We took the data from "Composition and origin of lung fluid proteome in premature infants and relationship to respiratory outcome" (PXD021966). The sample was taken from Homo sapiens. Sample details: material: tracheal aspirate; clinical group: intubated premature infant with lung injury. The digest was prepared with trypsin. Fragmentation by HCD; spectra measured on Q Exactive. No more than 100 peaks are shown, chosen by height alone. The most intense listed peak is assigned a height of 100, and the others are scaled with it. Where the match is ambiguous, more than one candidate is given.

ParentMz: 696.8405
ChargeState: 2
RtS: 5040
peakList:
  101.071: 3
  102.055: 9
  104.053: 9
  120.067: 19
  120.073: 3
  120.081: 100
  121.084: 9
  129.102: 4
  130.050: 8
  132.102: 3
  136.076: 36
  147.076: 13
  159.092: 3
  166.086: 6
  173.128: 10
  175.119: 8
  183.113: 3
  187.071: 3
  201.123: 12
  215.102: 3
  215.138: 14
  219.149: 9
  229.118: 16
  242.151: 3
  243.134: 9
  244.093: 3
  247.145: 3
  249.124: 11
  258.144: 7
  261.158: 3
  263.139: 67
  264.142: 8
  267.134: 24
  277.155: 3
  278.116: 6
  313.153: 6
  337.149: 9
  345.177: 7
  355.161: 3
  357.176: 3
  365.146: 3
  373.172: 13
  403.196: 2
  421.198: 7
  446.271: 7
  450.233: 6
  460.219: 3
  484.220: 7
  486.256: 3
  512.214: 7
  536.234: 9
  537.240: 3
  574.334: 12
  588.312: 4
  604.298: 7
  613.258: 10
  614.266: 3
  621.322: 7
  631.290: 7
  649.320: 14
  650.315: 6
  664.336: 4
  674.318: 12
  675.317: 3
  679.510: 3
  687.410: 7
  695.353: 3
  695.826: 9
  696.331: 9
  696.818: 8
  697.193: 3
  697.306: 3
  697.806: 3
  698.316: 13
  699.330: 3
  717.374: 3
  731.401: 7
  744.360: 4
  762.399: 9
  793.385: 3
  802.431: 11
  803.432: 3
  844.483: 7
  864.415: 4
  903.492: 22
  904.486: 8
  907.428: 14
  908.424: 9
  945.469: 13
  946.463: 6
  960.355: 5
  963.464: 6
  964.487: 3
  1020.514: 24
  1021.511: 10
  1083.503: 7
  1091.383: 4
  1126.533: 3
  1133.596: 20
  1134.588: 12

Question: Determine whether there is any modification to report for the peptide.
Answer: The answer is no.

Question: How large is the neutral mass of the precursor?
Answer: 1391.666 Da, calculated as (m/z − 1.00728) × 2.

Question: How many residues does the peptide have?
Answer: A total of 13 residues.

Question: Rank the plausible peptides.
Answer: IDSGLYLGSGYFT (prob. 0.99)

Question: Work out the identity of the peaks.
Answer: 120.081 [Imm-F], 136.076 [Imm-Y], 267.134 [y2], 1020.514 [y9], 120.067 [y1], 229.118 [b2], 907.428 [y8], 649.320 [b6], 373.172 [b4], 945.469 [b10-18], 201.123 [a2], 249.124 [y2-18], 613.258 [y6-18], 1021.511 [y9 13C], 762.399 [b7], 102.055 [y1-18], 908.424 [y8 13C], 121.084 [Imm-F 13C], 258.144 [internal SGL], 621.322 [a6], 345.177 [a4], 963.464 [b10], 744.360 [y7], 614.266 [y6-18 13C], 1126.533 [b11], 365.146 [internal GSGY], 486.256 [b5], 355.161 [b4-18], 277.155 [internal LY]